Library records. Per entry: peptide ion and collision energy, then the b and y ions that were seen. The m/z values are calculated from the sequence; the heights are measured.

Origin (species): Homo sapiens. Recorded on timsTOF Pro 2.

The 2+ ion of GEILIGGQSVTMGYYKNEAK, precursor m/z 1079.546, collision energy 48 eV
300.155	21	b3
347.193	91	y3
413.239	21	b4
461.235	39	y4
526.324	60	b5
583.345	100	b6
589.330	21	y5
752.394	18	y6
768.425	19	b8
954.525	18	b10
972.479	31	y8
1103.519	15	y9
1204.567	58	y10
1303.635	64	y11
1390.667	18	y12
1518.726	54	y13
1632.769	16	y15

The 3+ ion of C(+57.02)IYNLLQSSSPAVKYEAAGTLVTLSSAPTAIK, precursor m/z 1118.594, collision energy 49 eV
274.122	75	b2
437.185	14	b3
529.334	51	y5
600.372	36	y6
664.312	72	b5
774.436	90	y8
887.520	67	y9
905.455	65	b7
988.567	33	y10
998.496	100	b18²⁺
1087.636	55	y11
1200.720	14	y12
1289.192	77	y26²⁺
1540.829	35	y30²⁺

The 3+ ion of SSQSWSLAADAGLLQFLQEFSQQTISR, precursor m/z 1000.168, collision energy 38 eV
262.151	100	y2
303.130	18	b3
375.235	46	y3
390.162	19	b4
476.283	81	y4
483.754	28	y8²⁺
548.275	17	y9²⁺
576.241	58	b5
604.341	27	y5
612.304	25	y10²⁺
663.273	19	b6
668.846	43	y11²⁺
732.400	38	y6
742.381	53	y12²⁺
776.357	35	b7
806.410	12	y13²⁺
819.432	51	y7
847.394	8	b8
862.952	20	y14²⁺
918.432	54	b9
919.494	56	y15²⁺
948.005	23	y16²⁺
966.500	34	y8
983.523	35	y17²⁺
1041.037	36	y18²⁺
1076.555	18	y19²⁺
1095.543	36	y9
1112.074	42	y20²⁺
1161.517	43	b12
1212.132	10	y22²⁺
1223.601	32	y10
1274.601	21	b13
1305.172	8	y23²⁺
1336.686	40	y11
1483.754	19	y12
1515.744	20	b15

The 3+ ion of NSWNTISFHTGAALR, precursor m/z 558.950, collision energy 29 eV
363.206	100	y7²⁺
480.257	86	y9²⁺
487.299	14	y5
588.346	55	y6
725.405	13	y7
872.474	64	y8
959.506	51	y9

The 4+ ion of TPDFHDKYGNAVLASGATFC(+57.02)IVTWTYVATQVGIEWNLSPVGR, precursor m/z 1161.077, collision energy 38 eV
232.140	31	y2
428.262	100	y4
515.294	31	y5
628.378	58	y6
673.312	25	b12²⁺
729.854	40	b13²⁺
742.421	13	y7
928.500	27	y8
1057.542	25	y9
1133.533	25	b21²⁺
1183.068	46	b22²⁺
1227.648	26	y11
1326.716	12	y12

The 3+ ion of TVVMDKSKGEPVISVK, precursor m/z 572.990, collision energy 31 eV
300.192	89	b3
333.213	39	y3
446.297	30	y4
478.792	25	y9²⁺
522.308	44	y10²⁺
538.276	71	b10²⁺
586.356	54	y11²⁺
586.803	48	b11²⁺
642.419	68	y6
643.869	55	y12²⁺
709.390	51	y13²⁺
758.924	100	y14²⁺
828.483	10	y8
956.578	42	y9
1043.609	51	y10
1286.731	10	y12

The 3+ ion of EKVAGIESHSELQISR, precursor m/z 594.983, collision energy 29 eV
485.259	73	y8²⁺
503.294	14	y4
528.775	41	y9²⁺
584.286	30	b11²⁺
593.297	56	y10²⁺
616.378	29	y5
649.839	100	y11²⁺
678.349	59	y12²⁺
704.857	60	b13²⁺
713.868	49	y13²⁺
745.420	15	y6
763.402	52	y14²⁺
832.452	86	y7
969.511	34	y8
1056.543	59	y9

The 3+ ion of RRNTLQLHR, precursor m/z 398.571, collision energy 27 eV
264.654	50	b4²⁺
312.178	38	y2
313.210	20	b2
321.196	44	b5²⁺
385.225	100	b6²⁺
425.262	43	y3
427.252	36	b3
441.767	51	b7²⁺
510.297	31	b8²⁺
519.302	10	y8²⁺
553.320	55	y4
641.384	48	b5
666.405	10	y5
767.452	19	y6
769.443	38	b6
881.495	45	y7

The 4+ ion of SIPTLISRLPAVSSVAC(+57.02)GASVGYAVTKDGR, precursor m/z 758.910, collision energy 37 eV
347.167	77	y3
373.711	52	y7²⁺
483.754	29	y9²⁺
576.310	100	y5
612.323	24	y12²⁺
625.392	88	b6
640.833	29	y13²⁺
668.403	47	b13²⁺
675.378	22	y6
720.849	21	y14²⁺
746.416	29	y7
761.454	11	b15²⁺
805.901	30	y16²⁺
966.500	10	y9
981.609	52	b9
1152.601	47	y11
1280.659	28	y13
1440.690	11	y14